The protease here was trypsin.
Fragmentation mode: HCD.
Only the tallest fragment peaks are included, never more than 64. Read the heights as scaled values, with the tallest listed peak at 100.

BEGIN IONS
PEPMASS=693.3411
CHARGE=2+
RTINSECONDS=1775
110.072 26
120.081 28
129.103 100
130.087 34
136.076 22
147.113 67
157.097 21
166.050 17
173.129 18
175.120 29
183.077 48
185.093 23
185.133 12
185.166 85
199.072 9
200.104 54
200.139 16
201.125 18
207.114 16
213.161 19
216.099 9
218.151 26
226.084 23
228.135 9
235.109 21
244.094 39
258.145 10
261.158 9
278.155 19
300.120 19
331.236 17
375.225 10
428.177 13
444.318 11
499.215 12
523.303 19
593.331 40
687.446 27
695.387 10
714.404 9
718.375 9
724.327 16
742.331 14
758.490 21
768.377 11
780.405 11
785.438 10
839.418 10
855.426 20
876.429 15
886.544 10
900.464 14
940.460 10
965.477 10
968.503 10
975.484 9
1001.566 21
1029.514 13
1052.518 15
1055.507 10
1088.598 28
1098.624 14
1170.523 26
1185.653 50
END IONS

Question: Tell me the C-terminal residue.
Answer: Lysine (K).

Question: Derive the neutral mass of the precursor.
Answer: It is 1384.668 Da, since (m/z − 1.00728) × 2 gives that value.

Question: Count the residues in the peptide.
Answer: 12 amino acid residues.

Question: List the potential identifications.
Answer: ENLEDAHSLVMK
Posterior probability: 0.99

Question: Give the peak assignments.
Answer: 147.113: y1 +K | 278.155: y2 +M | 714.404: y6 | 785.438: y7 +A | 900.464: y8 +D | 1029.514: y9 +E | 244.094: b2 +EN | 129.103: y1-H2O | 130.087: y1-NH3 | 226.084: b2-H2O | 216.099: a2 | 110.072: immonium H
Probable second peptide in the scan: AQPSDQAGSVILAK (2+, m/z 692.88): 200.104: b2 | 218.151: y2 | 331.236: y3 | 444.318: y4 | 499.215: b5 | 687.446: y7 | 886.544: y9 | 1001.566: y10 | 1088.598: y11 | 1185.653: y12